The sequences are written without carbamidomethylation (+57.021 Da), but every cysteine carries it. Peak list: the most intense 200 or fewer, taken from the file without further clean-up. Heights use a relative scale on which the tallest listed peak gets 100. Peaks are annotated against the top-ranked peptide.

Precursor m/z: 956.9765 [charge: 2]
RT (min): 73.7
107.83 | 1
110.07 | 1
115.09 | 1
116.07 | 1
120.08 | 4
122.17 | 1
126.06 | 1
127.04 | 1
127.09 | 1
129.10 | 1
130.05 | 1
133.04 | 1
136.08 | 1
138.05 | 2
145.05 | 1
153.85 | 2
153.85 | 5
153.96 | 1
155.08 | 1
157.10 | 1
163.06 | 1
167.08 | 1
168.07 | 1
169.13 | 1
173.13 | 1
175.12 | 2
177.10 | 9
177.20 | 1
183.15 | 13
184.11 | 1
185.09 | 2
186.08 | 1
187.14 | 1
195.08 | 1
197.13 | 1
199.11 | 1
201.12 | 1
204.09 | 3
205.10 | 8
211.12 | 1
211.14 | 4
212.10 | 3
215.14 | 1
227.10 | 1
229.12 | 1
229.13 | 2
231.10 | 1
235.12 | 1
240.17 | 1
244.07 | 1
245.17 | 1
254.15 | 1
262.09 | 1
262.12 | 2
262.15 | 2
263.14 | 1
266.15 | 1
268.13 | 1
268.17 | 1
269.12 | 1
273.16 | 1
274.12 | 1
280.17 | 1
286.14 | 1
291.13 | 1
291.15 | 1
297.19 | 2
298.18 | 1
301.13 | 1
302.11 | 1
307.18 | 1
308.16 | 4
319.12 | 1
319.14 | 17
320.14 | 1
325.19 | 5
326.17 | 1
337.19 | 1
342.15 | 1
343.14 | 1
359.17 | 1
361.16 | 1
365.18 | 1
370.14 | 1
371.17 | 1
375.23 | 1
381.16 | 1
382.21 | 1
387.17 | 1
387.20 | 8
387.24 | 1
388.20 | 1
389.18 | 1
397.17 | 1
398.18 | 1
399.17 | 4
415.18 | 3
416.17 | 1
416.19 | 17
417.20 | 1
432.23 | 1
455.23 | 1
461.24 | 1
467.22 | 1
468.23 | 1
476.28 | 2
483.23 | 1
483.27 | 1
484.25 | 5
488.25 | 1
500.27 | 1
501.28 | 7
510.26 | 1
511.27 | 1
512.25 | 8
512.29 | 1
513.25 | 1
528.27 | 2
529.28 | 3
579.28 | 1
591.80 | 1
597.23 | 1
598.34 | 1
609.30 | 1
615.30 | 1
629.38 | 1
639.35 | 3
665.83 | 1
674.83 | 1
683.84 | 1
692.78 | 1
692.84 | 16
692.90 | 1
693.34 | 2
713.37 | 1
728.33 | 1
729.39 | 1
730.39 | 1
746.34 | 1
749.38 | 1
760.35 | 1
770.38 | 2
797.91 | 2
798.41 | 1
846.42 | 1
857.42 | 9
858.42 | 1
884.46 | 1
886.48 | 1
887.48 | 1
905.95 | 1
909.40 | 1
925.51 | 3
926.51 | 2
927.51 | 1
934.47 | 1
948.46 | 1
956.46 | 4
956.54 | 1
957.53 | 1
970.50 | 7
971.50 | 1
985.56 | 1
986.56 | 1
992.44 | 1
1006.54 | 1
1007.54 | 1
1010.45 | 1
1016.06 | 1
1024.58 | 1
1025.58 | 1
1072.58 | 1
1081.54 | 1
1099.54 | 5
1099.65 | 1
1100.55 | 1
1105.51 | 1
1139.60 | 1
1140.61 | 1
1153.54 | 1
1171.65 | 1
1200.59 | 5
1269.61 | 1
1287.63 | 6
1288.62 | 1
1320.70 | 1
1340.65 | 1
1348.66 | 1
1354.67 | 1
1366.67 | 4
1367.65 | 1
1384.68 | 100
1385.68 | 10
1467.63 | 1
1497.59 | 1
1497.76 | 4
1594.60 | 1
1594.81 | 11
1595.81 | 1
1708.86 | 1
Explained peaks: 175.12 y1, 262.15 y2, 375.23 y3, 476.28 y4, 639.35 y5, 770.38 y6, 857.42 y7, 970.50 y8, 1099.54 y9, 1200.59 y10, 1287.63 y11, 1384.68 y12, 692.84 y12++, 1497.76 y13, 749.38 y13++, 1594.81 y14, 797.91 y14++, 1708.86 y15, 205.10 b2, 319.14 b3, 416.19 b4, 529.28 b5, 713.37 b7, 1081.54 y9-H2O, 591.80 y10-H2O++, 1269.61 y11-H2O, 1366.67 y12-H2O, 1367.65 y12-NH3, 683.84 y12-H2O++, 846.42 y15-NH3++, 301.13 b3-H2O, 302.11 b3-NH3, 398.18 b4-H2O, 399.17 b4-NH3, 511.27 b5-H2O, 512.25 b5-NH3, 609.30 b6-NH3, 177.10 a2, 291.15 a3, 388.20 a4, 501.28 a5, 948.46 precursor-NH3++, 157.10 int(PS-CO), 167.08 int(PS-H2O), 173.13 int(IS-CO), 183.15 int(PL-CO), 184.11 int(NP-CO), 185.09 int(PS), 187.14 int(TL-CO), 197.13 int(TL-H2O), 201.12 int(IS), 211.14 int(PL), 212.10 int(NP), 215.14 int(TL), 231.10 int(TE), 262.12 int(FN), 268.13 int(PST-H2O), 280.17 int(LPS-H2O), 286.14 int(PST), 298.18 int(LPS), 325.19 int(NPL), 415.18 int(PSTE), 528.27 int(PSTEI), 615.30 int(PSTEIS), 120.08 immonium F, 136.08 immonium Y, 320.14 b3 13C, 417.20 b4 13C, 513.25 b5-NH3 13C, 693.34 y12++ 13C, 798.41 y14++ 13C, 858.42 y7 13C, 971.50 y8 13C, 1100.55 y9 13C, 1288.62 y11 13C, 1385.68 y12 13C, 1595.81 y14 13C
Sequence: GFNPLPSTEISMYTLSR
Match confidence: 0.99
Other candidates: none
Modified residues: none; Molecular formula: C85H133N21O27S; Error: -0.8 ppm; Share of listed intensity explained: 76%; Backbone bonds with an ion: 15 of 16; Order taken from the database: G1-F2

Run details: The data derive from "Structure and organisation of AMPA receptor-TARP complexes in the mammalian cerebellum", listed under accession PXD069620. The origin of the sample is Sus scrofa domesticus. Recorded for this sample: material: cerebellar synaptosome AMPA receptor complexes; treatment: GluA4 nanobody (Nb74) pull-down. enzyme=trypsin. The mass spectrometer used was Q Exactive Plus, with HCD as the fragmentation method.